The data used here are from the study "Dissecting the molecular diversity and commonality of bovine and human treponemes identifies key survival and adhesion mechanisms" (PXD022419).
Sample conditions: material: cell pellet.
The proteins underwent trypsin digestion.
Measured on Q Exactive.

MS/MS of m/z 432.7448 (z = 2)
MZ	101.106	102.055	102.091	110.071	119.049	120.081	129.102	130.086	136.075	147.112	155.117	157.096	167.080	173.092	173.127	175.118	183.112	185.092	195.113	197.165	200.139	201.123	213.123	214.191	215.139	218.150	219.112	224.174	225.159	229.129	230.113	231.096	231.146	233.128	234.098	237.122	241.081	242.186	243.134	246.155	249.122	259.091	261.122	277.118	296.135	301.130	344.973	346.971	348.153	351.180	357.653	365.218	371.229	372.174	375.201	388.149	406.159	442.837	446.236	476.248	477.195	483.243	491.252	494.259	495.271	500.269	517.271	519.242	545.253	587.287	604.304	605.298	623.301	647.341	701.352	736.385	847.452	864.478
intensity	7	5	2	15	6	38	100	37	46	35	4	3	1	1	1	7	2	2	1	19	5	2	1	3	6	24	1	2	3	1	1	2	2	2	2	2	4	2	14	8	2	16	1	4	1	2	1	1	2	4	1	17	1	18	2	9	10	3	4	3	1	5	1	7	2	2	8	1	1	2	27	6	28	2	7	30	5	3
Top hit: KIEEFAK
P(correct): 99%
Theoretical neutral mass: 863.4753 Da; Error: -0.3 ppm; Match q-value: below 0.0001; Precursor neutral mass: 863.475 Da; Order not shown by the fragments: none
Assignments: 101.106: a1, 102.055: immonium E, 120.081: immonium F, 129.102: y1-H2O, 130.086: y1-NH3, 147.112: y1, 200.139: y2-H2O, 201.123: y2-NH3, 214.191: a2, 218.150: y2, 224.174: b2-H2O, 225.159: b2-NH3, 242.186: b2, 351.180: b6-NH3²⁺, 365.218: y3, 371.229: b3, 372.174: IEE internal, 388.149: EEF-H2O internal, 406.159: EEF internal, 476.248: y4-H2O, 477.195: EEFA internal, 483.243: b4-NH3, 494.259: y4, 500.269: b4, 519.242: IEEF internal, 623.301: y5, 647.341: b5, 701.352: b6-NH3, 736.385: y6, 864.478: precursor
Likely also present: YPSAAEAR [z=2] - 175.118: y1, 246.155: y2, 261.122: b2, 348.153: b3, 446.236: y4, 517.271: y5, 604.304: y6